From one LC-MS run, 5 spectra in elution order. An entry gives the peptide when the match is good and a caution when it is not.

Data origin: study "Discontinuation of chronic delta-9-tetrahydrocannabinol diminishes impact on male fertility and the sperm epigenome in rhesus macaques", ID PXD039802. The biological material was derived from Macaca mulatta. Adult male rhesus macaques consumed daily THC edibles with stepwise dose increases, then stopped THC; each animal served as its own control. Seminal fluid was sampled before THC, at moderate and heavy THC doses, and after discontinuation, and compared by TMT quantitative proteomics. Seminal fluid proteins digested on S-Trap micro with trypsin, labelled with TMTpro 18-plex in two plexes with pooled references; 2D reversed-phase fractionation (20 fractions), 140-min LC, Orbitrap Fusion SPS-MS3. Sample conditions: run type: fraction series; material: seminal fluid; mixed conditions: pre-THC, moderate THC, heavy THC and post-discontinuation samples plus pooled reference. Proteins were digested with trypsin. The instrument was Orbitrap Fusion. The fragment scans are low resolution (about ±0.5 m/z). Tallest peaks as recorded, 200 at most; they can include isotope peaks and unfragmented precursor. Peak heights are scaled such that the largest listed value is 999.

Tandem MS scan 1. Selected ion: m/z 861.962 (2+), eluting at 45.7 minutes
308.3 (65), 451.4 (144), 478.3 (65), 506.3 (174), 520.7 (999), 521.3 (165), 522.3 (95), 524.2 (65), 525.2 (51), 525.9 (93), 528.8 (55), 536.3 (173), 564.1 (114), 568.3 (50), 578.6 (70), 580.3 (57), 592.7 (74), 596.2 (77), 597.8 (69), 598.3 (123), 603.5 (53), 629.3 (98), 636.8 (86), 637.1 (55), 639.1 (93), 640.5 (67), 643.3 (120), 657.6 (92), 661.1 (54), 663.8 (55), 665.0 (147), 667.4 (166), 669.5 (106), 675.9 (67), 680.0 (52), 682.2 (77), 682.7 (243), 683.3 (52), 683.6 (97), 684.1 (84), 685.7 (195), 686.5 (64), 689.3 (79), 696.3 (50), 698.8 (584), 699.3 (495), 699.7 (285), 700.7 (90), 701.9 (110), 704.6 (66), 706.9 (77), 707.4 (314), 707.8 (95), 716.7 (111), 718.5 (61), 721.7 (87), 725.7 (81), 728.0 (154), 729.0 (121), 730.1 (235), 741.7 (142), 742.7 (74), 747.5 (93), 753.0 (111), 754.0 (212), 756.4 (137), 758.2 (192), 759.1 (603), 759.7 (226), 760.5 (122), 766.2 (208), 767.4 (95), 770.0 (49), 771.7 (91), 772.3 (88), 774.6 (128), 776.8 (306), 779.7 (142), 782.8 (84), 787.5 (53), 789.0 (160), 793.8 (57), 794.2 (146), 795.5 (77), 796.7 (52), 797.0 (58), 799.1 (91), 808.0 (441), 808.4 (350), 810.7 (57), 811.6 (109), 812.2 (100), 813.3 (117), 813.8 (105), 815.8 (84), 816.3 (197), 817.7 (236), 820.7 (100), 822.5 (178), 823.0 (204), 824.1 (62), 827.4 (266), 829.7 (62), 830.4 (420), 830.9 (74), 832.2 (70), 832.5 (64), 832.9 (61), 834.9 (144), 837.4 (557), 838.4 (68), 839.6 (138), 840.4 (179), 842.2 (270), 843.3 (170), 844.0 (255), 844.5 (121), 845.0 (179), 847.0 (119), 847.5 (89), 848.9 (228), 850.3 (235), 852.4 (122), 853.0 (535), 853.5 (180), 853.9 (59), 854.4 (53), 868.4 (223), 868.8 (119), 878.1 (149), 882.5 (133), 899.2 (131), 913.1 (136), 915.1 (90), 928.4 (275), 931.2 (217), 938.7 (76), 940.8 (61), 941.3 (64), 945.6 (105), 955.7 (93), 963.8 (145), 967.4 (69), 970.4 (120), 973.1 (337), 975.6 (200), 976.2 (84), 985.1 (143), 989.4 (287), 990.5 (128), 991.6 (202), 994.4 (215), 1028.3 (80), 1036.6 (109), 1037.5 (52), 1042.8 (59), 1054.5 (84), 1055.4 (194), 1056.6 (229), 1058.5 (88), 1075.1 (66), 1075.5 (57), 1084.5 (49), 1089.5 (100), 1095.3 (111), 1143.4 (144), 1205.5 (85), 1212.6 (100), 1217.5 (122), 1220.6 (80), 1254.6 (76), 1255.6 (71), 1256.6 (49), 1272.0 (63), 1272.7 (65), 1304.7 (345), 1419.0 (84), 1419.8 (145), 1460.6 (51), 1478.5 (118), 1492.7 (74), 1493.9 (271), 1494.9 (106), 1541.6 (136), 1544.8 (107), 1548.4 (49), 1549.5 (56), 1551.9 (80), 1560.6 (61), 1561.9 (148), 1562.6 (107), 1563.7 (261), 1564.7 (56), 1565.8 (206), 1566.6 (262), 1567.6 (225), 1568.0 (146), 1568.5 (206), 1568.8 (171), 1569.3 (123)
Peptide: (+304.21)-NSYSVSNSEK(+304.21) (85%)
Chemical formula: C61[13C]14H121N15[15N]4O26; Theoretical neutral mass: 1721.9081 Da; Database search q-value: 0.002; Precursor neutral mass: 1721.909 Da; Residues the ladder does not order: S6-N7
Matched peaks:
y1 451.4
a2 478.3
b2 506.3
y2 580.3
y3 667.4
b3 669.5
b4 756.4
b5-H2O 837.4
p-H2O^2+ 853.0
y5 868.4
y6 967.4
y7 1054.5
b7 1056.6
y8 1217.5
b9-H2O 1254.6
b9 1272.7
y9 1304.7

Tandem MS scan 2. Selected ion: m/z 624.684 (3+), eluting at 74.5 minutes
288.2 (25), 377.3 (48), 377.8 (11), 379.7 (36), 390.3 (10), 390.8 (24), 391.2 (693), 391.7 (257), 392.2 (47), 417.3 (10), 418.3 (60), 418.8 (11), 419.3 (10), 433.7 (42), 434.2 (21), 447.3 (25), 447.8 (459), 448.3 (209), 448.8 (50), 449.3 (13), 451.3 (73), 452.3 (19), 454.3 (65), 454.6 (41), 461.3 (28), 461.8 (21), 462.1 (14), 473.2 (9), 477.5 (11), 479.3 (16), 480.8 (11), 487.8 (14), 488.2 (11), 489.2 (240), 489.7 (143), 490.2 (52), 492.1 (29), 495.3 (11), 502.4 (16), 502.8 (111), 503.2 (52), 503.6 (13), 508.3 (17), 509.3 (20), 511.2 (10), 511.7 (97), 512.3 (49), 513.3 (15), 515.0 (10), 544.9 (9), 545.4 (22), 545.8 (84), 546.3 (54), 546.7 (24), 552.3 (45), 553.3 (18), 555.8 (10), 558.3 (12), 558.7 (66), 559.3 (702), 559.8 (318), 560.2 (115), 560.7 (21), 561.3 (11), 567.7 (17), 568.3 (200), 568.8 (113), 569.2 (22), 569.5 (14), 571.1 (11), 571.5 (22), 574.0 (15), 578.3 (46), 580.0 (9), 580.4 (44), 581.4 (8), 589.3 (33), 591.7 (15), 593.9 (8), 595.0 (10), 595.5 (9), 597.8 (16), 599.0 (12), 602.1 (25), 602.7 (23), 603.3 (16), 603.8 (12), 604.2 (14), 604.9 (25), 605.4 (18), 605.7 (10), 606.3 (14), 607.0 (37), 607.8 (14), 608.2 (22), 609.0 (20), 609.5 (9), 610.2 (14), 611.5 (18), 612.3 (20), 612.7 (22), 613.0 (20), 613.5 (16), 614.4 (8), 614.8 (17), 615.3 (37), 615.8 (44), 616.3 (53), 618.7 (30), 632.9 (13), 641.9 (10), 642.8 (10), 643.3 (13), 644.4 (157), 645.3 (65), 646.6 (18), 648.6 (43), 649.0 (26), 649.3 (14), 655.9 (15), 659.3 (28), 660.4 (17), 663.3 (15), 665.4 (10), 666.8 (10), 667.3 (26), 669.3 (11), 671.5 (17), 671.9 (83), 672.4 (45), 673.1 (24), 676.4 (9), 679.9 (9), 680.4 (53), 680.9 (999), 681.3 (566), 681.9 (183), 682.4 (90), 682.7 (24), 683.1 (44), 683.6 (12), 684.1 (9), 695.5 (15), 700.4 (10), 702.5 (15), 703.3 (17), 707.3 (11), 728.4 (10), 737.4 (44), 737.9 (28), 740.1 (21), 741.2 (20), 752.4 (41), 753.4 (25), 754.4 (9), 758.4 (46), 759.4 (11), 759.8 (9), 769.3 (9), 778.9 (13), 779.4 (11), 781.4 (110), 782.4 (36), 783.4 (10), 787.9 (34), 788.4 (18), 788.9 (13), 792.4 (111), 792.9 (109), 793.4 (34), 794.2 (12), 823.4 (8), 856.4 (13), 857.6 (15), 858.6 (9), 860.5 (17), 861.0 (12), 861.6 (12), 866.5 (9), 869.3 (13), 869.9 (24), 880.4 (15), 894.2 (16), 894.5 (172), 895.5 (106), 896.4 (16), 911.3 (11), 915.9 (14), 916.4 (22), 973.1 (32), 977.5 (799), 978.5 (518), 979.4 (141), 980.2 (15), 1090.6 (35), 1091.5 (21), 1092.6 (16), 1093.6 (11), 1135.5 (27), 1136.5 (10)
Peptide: (+304.21)-IPEHIPQYTAELR via the M+1 peak (98%)
Chemical formula: C79[13C]7H136N20[15N]2O24; Theoretical neutral mass: 1870.0273 Da; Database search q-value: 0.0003; Precursor neutral mass: 1871.030 Da (M+1 peak); Residues the ladder does not order: P2-E3, P6-Q7, T9-E11, L12-R13
Matched peaks:
y2 288.2
b4^2+ 391.2
b1 418.3
b5^2+ 447.8
y8^2+ 489.2
y9^2+ 545.8
y5 589.3
b3 644.4
b3 M+1 645.3
y6 752.4
y6 M+1 753.4
b4 781.4
b4 M+1 782.4
b11^2+ 792.4
b5 894.5
b5 M+1 895.5
y8 977.5
y8 M+1 978.5
y9 1090.6
y9 M+1 1091.5

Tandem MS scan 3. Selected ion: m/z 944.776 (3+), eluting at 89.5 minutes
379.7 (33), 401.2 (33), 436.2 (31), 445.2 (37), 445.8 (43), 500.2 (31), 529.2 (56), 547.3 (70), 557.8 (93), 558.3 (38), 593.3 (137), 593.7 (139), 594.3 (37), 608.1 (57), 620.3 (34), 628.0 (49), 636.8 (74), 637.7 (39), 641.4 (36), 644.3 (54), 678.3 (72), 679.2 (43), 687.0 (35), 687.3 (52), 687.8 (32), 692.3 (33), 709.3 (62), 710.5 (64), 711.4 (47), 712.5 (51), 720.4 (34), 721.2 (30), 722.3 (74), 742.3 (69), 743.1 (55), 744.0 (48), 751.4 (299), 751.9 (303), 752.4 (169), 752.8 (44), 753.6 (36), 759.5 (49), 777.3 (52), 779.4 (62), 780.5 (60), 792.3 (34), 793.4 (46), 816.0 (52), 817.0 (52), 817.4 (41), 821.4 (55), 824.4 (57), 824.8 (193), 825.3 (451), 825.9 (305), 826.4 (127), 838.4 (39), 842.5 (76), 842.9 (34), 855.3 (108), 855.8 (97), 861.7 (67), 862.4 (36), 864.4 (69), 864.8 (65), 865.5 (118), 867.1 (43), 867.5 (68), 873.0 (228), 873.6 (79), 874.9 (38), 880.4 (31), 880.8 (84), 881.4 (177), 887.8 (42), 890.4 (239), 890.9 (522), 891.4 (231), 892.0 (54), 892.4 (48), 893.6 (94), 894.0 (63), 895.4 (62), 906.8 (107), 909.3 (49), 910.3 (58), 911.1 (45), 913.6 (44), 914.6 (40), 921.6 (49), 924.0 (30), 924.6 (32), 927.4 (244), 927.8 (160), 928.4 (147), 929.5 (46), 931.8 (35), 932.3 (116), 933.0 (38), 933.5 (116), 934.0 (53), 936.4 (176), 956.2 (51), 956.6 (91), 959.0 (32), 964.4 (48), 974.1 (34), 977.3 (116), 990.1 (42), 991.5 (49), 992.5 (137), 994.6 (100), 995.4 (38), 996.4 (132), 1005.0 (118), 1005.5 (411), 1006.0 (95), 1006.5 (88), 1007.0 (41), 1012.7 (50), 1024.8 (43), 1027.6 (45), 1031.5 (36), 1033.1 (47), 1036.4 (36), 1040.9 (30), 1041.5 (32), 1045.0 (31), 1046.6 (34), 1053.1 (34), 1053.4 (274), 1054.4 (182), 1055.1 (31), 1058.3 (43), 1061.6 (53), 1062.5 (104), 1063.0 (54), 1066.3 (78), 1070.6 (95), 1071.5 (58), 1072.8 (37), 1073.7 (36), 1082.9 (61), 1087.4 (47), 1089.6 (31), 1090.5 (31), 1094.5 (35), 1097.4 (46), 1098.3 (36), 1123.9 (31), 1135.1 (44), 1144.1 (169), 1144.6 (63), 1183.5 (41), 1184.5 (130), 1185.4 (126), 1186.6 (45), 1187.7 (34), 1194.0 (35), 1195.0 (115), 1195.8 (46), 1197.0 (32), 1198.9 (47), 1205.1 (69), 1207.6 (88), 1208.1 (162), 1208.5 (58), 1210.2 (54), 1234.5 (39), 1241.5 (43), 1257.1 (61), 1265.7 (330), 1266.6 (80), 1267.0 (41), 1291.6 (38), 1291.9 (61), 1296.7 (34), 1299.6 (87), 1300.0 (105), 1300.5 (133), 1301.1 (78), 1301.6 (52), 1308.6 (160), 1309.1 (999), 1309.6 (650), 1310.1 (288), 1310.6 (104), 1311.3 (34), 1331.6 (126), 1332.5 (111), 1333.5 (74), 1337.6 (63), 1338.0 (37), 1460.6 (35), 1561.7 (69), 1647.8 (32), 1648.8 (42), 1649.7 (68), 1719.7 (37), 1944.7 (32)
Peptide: (+304.21)-FHLGEPEASTQFMTQNYQDSPT (99%)
Chemical formula: C118[13C]7H183N29[15N]2O42S; Theoretical neutral mass: 2831.3033 Da; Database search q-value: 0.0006; Species: Macaca mulatta; Precursor neutral mass: 2831.306 Da; Residues the ladder does not order: F1-G4, E5-E7, S9-Q11, T14-Q15, N16-Y17, D19-S20, P21-T22
Matched peaks:
y5 547.3
b7^2+ 557.8
b8^2+ 593.7
b11^2+ 751.4
b4 759.5
y7 824.4
b12^2+ 825.3
b13-H2O^2+ 881.4
b13^2+ 890.9
b15^2+ 1005.0
y9 1053.4
y9 M+1 1054.4
y10 1184.5
b18^2+ 1207.6
b20-H2O^2+ 1299.6
b20^2+ 1309.1
y11 1331.6
y11 M+1 1332.5
y14 1647.8
b12 1648.8

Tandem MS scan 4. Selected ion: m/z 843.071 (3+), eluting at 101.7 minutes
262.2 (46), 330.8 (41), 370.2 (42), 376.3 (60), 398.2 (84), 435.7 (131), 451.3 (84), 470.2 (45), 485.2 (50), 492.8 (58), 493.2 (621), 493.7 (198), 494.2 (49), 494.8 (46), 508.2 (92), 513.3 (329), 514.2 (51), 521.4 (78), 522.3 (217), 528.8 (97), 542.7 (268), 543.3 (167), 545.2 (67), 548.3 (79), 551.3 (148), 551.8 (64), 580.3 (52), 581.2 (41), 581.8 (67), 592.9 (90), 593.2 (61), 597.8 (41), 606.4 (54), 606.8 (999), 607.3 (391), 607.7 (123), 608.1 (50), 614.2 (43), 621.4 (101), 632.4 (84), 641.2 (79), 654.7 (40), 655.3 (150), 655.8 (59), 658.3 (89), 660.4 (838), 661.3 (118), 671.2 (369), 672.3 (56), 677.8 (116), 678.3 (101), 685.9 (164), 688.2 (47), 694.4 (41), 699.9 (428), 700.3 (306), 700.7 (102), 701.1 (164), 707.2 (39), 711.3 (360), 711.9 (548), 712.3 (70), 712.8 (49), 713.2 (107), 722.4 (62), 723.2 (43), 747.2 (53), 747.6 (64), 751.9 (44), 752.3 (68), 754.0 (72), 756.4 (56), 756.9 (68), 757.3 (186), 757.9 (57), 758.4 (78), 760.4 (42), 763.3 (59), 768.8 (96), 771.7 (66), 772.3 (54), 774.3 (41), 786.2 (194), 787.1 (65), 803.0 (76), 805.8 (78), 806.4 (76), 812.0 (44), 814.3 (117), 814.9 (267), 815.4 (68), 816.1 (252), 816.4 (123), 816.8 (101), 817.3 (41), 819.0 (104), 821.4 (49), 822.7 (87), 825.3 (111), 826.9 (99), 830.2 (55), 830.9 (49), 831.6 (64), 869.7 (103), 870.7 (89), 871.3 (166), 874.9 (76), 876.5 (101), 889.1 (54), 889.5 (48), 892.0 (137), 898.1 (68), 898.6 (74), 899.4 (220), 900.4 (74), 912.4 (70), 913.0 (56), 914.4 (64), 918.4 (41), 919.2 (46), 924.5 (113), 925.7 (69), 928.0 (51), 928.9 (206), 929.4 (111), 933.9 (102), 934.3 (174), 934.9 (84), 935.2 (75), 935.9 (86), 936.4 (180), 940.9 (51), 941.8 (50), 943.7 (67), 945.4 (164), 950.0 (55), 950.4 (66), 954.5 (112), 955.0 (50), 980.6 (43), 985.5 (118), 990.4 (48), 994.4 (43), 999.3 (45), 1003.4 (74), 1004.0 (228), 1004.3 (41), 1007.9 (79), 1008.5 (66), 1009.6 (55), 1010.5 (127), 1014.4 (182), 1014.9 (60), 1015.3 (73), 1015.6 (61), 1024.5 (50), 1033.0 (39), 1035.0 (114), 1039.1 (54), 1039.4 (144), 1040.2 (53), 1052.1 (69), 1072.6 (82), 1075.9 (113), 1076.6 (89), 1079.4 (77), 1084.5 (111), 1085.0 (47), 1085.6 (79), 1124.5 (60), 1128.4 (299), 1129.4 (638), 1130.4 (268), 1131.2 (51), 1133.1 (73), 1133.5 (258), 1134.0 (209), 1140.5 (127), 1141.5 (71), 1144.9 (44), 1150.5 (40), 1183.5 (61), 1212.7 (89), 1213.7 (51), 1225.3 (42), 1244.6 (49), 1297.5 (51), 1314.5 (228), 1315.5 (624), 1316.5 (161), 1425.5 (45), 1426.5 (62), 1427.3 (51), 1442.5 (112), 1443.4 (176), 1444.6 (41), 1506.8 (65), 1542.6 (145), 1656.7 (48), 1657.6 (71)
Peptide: (+304.21)-AHFPLDVQWN(+0.98)DLDYMDSR (95%)
Chemical formula: C107[13C]7H164N26[15N]2O35S; Theoretical neutral mass: 2526.1810 Da; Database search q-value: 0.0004; Precursor neutral mass: 2526.191 Da; Residues the ladder does not order: P4-L5, S17-R18
Matched peaks:
y2 262.2
b1 376.3
b5^2+ 435.7
b6^2+ 493.2
y4 508.2
b2 513.3
b2 M+1 514.2
b7^2+ 542.7
b8^2+ 606.8
a3 632.4
y10^2+ 658.3
b3 660.4
b3 M+1 661.3
y5 671.2
y5 M+1 672.3
b9^2+ 699.9
b4 or b10^2+ 757.3
y6 786.2
y6 M+1 787.1
b11^2+ 814.9
b12^2+ 871.3
y7 899.4
y7 M+1 900.4
b13^2+ 928.9
y15^2+ 934.3
b6 985.5
y16^2+ 1007.9
b14^2+ 1010.5
y8 1014.4
b15^2+ 1075.9
b7 1084.5
y9 1129.4
y9 M+1 1130.4
b16^2+ 1133.5
b8 1212.7
b8 M+1 1213.7
y10 1315.5
y10 M+1 1316.5
y12 1542.6
y13 1657.6

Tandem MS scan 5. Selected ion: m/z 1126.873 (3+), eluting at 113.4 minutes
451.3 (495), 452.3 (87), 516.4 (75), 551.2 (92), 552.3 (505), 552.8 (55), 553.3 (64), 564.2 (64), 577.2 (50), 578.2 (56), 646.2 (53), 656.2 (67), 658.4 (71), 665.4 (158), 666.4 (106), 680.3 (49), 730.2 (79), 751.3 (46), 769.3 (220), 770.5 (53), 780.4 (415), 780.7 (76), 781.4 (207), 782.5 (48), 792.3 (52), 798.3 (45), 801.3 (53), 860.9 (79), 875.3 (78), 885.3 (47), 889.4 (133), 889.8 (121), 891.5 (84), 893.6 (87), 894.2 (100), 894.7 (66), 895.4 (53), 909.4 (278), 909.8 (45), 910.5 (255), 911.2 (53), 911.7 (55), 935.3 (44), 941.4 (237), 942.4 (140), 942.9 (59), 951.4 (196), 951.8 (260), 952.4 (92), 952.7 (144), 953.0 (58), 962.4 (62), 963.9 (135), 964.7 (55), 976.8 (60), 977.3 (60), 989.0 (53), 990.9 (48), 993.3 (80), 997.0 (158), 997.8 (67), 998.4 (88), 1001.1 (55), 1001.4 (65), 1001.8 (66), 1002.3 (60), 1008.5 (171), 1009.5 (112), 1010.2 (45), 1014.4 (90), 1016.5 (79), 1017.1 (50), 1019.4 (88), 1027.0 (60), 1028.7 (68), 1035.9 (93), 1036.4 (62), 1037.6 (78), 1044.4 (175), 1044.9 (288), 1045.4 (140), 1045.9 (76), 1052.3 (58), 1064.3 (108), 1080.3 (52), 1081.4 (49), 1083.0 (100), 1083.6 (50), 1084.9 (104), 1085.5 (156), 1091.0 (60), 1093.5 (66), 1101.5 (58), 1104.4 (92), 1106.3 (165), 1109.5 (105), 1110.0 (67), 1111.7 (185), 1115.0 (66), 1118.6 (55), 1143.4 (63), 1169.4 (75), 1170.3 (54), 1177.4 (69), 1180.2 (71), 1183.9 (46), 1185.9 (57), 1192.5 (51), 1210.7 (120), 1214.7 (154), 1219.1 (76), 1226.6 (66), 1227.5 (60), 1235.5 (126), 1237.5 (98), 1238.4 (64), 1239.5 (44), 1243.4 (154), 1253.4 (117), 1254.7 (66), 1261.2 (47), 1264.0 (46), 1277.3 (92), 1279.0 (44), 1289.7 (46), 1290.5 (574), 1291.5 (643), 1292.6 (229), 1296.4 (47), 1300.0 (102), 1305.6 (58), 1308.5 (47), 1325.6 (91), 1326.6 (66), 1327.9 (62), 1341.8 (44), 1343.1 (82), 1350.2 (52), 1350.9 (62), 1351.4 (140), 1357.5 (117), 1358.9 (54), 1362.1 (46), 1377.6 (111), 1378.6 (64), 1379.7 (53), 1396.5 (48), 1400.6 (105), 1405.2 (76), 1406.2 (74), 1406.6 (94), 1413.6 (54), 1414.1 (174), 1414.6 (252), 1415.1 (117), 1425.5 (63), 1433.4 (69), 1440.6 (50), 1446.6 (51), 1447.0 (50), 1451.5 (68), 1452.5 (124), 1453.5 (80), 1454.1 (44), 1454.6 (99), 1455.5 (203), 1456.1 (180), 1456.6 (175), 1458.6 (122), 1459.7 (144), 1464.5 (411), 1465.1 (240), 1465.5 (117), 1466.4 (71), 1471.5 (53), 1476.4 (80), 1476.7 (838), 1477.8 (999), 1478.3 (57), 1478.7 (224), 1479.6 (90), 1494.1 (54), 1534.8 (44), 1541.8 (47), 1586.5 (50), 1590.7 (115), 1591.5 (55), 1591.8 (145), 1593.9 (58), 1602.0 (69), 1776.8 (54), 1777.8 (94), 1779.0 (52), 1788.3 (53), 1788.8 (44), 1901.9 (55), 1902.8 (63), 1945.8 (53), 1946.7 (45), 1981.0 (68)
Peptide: (+304.21)-STYLGDWYSVN(+0.98)WM(+15.99)EDSDVEDLTK(+304.21) (75%)
Precursor neutral mass: 3377.597 Da
Matched peaks:
y1 451.3
y1 M+1 452.3
y2 552.3
b3 656.2
y3 665.4
b4 769.3
b4 M+1 770.5
y4 780.4
y11^2+ 801.3
b12^2+ 889.4
y12^2+ 894.2
y5 909.4
b6 941.4
b6 M+1 942.4
y13^2+ 951.8
y14^2+ 1001.4
y6 1008.5
y6 M+1 1009.5
y15-H2O^2+ 1035.9
y15^2+ 1044.9
b15^2+ 1085.5
b7-H2O 1109.5
y8 1210.7
b18^2+ 1235.5
y18^2+ 1277.3
b8 1290.5
b19-H2O^2+ 1291.5
b19^2+ 1300.0
y19^2+ 1305.6
y9 1325.6
y9 M+1 1326.6
b20^2+ 1357.5
y20^2+ 1362.1
b9 1377.6
b9 M+1 1378.6
b21^2+ 1414.6
y10 1454.6
b10-H2O 1458.6
b22^2+ 1464.5
b10 1476.7
y22^2+ 1494.1
b11 1591.8
b12 1777.8